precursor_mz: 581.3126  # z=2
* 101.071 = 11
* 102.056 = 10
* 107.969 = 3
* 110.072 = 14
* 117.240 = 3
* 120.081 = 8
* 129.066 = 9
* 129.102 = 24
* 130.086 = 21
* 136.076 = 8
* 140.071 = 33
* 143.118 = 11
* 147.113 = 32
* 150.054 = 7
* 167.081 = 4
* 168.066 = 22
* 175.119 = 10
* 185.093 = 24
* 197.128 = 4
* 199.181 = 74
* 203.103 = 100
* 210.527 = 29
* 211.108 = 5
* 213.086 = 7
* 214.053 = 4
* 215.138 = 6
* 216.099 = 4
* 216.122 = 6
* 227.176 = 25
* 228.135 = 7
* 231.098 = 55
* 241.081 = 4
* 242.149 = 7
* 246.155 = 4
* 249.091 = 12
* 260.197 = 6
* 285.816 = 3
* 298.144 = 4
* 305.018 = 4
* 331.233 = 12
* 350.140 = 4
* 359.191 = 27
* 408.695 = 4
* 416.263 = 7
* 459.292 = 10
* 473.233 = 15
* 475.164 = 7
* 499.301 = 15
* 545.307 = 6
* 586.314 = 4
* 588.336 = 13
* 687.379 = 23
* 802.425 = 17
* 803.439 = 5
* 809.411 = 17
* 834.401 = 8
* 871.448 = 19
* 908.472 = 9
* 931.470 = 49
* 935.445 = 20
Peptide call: ILTM[Oxidation]TINPDK, confident, 99%
Formula: C50H88N12O17S | Calculated mass: 1160.6111 Da | Precursor error: -0.4 ppm | Share of listed intensity explained: 33% | Protein's organism: Bacillus subtilis | Measured neutral mass: 1160.611 Da
Peak identities: 129.102 y1-H2O, 130.086 y1-NH3, 147.113 y1, 199.181 a2, 227.176 b2, 350.140 int(TM[Oxidation]T), 359.191 y3, 408.695 y7-H2O++, 473.233 y4, 586.314 y5, 687.379 y6, 803.439 b7, 834.401 y7, 871.448 y8-CH4SO, 935.445 y8

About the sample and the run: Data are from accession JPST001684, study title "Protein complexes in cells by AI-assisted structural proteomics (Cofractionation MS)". The origin of the sample is Bacillus subtilis subsp. subtilis str. 168. Experimental condition: strain: 168. enzyme=trypsin. Instrument: Q Exactive.